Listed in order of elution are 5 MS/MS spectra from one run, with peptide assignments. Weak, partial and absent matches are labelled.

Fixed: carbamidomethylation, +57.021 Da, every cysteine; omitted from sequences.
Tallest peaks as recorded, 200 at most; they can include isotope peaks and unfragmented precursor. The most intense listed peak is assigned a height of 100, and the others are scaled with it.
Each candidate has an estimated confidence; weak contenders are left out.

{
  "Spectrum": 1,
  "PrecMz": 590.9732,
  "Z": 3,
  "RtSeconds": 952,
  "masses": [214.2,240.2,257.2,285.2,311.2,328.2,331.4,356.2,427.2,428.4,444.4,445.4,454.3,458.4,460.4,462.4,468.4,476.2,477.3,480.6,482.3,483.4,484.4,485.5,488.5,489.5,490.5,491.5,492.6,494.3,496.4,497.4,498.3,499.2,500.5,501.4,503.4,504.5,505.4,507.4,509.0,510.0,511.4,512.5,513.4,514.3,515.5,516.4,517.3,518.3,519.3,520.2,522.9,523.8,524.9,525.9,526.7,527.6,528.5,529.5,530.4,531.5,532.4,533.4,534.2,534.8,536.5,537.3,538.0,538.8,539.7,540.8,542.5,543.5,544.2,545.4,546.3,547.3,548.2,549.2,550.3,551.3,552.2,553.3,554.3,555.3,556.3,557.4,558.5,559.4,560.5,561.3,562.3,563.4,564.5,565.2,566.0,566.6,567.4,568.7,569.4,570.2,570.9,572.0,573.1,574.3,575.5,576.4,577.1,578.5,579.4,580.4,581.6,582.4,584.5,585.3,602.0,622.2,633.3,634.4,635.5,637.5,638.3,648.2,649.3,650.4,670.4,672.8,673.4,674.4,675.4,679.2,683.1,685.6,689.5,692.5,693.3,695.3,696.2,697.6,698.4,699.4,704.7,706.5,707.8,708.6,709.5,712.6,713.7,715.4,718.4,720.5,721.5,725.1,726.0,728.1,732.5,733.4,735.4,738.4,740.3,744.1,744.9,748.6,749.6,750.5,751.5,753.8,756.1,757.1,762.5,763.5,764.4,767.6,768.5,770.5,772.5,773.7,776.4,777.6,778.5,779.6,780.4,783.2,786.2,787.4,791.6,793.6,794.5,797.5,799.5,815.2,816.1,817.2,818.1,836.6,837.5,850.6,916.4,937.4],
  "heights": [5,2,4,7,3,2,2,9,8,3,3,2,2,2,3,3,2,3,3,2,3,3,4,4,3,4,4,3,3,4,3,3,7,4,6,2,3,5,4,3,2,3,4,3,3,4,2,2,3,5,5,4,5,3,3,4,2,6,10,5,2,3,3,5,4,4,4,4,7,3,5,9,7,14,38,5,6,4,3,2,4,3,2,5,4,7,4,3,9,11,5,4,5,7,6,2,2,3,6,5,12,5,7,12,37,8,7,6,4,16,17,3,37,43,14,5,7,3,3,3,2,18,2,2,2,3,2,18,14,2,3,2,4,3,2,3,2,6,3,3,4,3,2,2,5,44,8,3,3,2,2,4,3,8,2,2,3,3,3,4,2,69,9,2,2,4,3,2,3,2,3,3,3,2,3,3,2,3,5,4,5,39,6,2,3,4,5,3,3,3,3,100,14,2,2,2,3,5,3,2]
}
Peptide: AAAAAAAAEQQSSN[Deamidated]GPVKK [uncertain, 50%]; alternatively AAAAAAAAEQ[Deamidated]QSSNGPVKK [outside chance, 25%]; alternatively AAAAAAAAEQQ[Deamidated]SSNGPVKK [outside chance, 25%]
Peak annotations (best match): 356.2 (b5); 528.5 (y5); 569.4 (b8); 637.5 (y12(2+)); 672.8 (y13(2+)); 708.6 (y14(2+)); 744.1 (y15(2+)); 779.6 (y16(2+)); 815.2 (y17(2+))

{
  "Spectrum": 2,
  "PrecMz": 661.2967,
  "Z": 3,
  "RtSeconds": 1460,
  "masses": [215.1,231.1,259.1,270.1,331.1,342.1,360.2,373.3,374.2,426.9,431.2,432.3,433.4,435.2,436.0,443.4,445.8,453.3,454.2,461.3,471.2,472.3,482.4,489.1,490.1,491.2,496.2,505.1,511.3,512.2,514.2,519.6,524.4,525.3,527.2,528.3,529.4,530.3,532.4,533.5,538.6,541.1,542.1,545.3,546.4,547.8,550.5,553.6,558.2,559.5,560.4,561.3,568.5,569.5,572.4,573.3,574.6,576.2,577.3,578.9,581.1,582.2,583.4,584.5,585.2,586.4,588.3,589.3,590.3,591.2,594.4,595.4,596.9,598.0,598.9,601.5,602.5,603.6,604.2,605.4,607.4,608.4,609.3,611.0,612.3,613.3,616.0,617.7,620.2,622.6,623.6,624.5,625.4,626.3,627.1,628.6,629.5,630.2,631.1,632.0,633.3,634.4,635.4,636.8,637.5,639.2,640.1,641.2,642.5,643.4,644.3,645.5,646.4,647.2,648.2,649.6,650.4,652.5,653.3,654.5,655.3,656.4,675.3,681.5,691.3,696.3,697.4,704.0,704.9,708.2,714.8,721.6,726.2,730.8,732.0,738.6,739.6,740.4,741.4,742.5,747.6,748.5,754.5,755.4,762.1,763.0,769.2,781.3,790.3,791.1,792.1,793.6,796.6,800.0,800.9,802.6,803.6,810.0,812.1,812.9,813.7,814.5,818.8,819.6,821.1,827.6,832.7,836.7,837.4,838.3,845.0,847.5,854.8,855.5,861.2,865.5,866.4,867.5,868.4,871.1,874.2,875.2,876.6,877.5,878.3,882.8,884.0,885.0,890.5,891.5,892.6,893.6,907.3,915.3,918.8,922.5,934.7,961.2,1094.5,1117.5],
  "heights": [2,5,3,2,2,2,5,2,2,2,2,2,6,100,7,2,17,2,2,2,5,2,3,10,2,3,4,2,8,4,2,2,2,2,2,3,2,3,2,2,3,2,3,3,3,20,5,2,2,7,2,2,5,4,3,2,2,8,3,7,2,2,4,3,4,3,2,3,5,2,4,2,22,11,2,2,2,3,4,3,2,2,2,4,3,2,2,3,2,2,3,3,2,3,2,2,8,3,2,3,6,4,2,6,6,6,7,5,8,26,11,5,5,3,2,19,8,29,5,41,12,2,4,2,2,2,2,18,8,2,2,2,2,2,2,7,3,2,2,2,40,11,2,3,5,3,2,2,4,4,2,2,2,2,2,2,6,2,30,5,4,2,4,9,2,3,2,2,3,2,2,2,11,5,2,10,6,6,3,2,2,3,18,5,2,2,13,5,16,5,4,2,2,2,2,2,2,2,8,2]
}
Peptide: DDEESVDGNRPSSAASAFK [secure, 99%]
Elemental formula: C80H124N24O35
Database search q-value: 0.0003
Termini: one end was not made by the enzyme
Peak annotations: 231.1 (b2); 360.2 (b3); 435.2 (y4-NH3); 436.0 (y4-NH3 M+1); 489.1 (b4); 490.1 (b4 M+1); 576.2 (b5); 577.3 (b5 M+1); 594.4 (y6); 596.9 (y12(2+)); 642.5 (b12-H2O(2+)); 654.5 (y13(2+)); 675.3 (b6); 704.0 (y14(2+)); 747.6 (y15(2+)); 790.3 (b7); 812.1 (y16(2+)); 865.5 (y9); 866.4 (y9 M+1); 876.6 (y17(2+)); 1117.5 (b10)

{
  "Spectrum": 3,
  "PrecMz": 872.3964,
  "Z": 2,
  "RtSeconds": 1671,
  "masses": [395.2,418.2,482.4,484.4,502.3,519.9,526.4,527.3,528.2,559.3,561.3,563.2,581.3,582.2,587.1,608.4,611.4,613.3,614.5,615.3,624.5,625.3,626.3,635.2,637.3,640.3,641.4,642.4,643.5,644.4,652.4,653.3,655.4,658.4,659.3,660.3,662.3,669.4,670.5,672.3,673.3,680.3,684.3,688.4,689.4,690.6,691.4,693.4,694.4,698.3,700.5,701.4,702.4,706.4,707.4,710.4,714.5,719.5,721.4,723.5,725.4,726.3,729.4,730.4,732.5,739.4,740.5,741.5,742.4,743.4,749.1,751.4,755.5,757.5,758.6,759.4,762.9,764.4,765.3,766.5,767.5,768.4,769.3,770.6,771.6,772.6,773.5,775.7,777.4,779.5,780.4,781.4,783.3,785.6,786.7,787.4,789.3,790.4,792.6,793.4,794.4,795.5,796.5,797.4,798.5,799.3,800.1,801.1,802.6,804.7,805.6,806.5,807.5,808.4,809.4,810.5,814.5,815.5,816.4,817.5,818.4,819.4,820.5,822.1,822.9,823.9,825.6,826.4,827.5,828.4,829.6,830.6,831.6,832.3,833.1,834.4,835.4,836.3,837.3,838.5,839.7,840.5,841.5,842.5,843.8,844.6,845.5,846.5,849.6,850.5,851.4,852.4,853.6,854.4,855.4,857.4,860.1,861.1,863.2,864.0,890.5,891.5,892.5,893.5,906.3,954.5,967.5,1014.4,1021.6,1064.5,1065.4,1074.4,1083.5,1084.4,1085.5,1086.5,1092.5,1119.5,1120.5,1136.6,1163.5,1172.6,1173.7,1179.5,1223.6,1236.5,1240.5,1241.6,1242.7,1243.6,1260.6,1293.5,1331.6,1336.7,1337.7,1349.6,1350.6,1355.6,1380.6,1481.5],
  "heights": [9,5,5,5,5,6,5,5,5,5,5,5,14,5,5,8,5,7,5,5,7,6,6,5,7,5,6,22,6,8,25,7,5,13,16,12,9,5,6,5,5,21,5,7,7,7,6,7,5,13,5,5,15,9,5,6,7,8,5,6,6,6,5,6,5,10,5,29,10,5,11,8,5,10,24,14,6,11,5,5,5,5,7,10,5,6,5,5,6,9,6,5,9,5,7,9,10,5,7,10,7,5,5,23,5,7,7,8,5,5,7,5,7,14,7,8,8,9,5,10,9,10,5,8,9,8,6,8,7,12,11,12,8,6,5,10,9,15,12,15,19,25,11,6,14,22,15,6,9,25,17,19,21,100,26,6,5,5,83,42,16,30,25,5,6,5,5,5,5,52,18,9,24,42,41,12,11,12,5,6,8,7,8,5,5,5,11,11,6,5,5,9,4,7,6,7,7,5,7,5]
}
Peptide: VYTSGGDPESVAGEYGR [secure, 99%]
Elemental formula: C74H110N20O29
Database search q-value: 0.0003
Termini: one end was not made by the enzyme
Peak annotations: 395.2 (y3); 581.3 (y5); 582.2 (y5 M+1); 652.4 (y6); 653.3 (y6 M+1); 662.3 (b7-H2O); 680.3 (b7); 741.5 (y15(2+)); 751.4 (y7); 777.4 (b8); 822.9 (y16(2+)); 838.5 (y8); 863.2 (prec-H2O(2+)); 906.3 (b9); 967.5 (y9); 1064.5 (y10); 1065.4 (y10 M+1); 1074.4 (b11-H2O); 1092.5 (b11); 1163.5 (b12); 1179.5 (y11); 1236.5 (y12); 1293.5 (y13); 1331.6 (b14-H2O); 1349.6 (b14); 1350.6 (b14 M+1); 1380.6 (y14)

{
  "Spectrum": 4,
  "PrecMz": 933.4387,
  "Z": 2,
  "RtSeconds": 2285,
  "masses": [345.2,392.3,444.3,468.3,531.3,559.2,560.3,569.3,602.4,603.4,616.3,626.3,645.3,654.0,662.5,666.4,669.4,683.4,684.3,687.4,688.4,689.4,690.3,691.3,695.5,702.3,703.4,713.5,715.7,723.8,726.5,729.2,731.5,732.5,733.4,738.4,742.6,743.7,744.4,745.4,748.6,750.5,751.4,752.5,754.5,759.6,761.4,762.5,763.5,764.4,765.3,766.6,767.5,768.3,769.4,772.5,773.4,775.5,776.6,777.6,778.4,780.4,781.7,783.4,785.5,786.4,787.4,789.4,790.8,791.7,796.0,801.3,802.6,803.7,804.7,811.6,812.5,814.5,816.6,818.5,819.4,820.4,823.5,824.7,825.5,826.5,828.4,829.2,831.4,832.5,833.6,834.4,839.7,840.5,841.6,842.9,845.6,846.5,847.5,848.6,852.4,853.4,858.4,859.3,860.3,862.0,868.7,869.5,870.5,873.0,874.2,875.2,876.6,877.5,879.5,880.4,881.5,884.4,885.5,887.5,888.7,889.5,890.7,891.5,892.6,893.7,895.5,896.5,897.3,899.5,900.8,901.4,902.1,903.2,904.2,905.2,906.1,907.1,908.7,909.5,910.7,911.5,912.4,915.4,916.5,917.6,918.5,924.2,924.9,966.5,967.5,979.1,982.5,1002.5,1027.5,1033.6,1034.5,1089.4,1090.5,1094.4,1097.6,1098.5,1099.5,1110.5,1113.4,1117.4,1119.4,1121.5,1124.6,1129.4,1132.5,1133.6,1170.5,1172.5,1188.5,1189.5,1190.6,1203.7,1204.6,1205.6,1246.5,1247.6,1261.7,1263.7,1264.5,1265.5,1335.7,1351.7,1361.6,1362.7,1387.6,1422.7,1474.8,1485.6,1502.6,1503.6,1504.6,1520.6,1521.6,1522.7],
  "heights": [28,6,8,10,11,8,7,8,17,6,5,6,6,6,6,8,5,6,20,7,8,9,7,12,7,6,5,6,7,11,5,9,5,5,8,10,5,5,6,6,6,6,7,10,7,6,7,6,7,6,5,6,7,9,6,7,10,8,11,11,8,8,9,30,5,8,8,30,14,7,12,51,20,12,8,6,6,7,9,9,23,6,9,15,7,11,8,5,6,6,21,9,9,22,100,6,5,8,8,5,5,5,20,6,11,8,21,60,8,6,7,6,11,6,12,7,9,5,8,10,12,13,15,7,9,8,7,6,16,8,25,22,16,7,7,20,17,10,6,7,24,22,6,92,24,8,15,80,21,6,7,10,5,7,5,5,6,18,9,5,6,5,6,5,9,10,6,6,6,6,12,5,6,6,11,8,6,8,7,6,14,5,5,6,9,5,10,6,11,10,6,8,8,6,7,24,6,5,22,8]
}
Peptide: LYDLDEDDDGIASVPTK [secure, 99%]
Elemental formula: C80H124N18O33
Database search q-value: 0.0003
Termini: one end was not made by the enzyme
Peak annotations: 345.2 (y3); 392.3 (b3); 444.3 (y4); 531.3 (y5); 602.4 (y6 or b5-H2O); 754.5 (y8-H2O); 772.5 (y8); 887.5 (y9); 924.2 (prec-H2O(2+)); 1002.5 (y10); 1094.4 (b9); 1099.5 (y11-H2O); 1117.4 (y11); 1246.5 (y12 or b11-H2O); 1264.5 (b11); 1265.5 (b11 M+1); 1335.7 (b12); 1361.6 (y13); 1362.7 (y13 M+1); 1422.7 (b13); 1503.6 (b14-H2O); 1504.6 (b14-H2O M+1); 1521.6 (b14); 1522.7 (b14 M+1)

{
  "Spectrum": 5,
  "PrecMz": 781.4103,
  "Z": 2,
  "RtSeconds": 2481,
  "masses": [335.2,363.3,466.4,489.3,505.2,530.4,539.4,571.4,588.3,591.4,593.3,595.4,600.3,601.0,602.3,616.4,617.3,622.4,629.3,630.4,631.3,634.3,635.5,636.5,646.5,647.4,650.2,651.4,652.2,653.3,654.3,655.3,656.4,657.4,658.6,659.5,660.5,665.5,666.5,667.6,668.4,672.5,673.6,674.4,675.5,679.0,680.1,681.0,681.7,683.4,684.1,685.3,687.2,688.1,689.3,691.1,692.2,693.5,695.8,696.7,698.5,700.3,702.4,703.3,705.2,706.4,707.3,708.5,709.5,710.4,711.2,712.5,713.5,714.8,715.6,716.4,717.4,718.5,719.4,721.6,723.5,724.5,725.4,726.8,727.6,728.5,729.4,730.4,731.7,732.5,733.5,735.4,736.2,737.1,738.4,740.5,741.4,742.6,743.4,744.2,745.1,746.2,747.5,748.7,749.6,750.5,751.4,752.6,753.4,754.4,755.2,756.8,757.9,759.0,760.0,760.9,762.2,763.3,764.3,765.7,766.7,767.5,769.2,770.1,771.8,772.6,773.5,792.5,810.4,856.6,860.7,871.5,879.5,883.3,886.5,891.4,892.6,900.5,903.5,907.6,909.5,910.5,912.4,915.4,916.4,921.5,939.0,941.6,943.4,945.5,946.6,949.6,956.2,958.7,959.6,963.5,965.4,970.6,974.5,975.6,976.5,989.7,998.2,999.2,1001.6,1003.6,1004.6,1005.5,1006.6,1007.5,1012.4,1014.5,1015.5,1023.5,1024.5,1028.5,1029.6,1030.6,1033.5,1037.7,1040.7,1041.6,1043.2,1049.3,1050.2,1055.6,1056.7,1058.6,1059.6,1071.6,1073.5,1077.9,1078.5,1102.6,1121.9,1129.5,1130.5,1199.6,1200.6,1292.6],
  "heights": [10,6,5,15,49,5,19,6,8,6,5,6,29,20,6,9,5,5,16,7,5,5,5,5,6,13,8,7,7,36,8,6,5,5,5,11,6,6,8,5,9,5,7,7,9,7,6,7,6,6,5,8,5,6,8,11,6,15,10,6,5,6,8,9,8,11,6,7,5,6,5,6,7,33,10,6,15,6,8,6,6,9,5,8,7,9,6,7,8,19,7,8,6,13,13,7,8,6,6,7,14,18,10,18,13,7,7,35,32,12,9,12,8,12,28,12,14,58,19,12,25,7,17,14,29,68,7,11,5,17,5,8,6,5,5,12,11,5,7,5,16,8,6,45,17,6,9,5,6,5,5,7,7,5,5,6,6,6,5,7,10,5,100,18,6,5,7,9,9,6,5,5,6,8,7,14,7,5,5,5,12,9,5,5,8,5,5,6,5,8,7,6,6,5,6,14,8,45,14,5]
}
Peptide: VGLYTIYVNPANTH [probable, 90%]
Elemental formula: C72H108N18O21
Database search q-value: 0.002
Termini: one end was not made by the enzyme
Peak annotations: 539.4 (y5); 629.3 (b6-H2O); 630.4 (b6-H2O M+1); 647.4 (b6); 653.3 (y6); 654.3 (y6 M+1); 752.6 (y7); 772.6 (prec-H2O(2+)); 792.5 (b7-H2O); 810.4 (b7); 891.4 (b8-H2O); 909.5 (b8); 910.5 (b8 M+1); 915.4 (y8); 916.4 (y8 M+1); 1005.5 (b9-H2O); 1023.5 (b9); 1028.5 (y9); 1029.6 (y9 M+1); 1129.5 (y10); 1130.5 (y10 M+1)

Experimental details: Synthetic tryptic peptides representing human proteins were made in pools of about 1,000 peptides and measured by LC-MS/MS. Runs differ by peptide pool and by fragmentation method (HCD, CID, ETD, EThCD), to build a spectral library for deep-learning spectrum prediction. Instrument used: Orbitrap Fusion ETD. Fragmentation used: CID. Fragment m/z values are accurate only to about 0.5. The peptides are synthetic standards.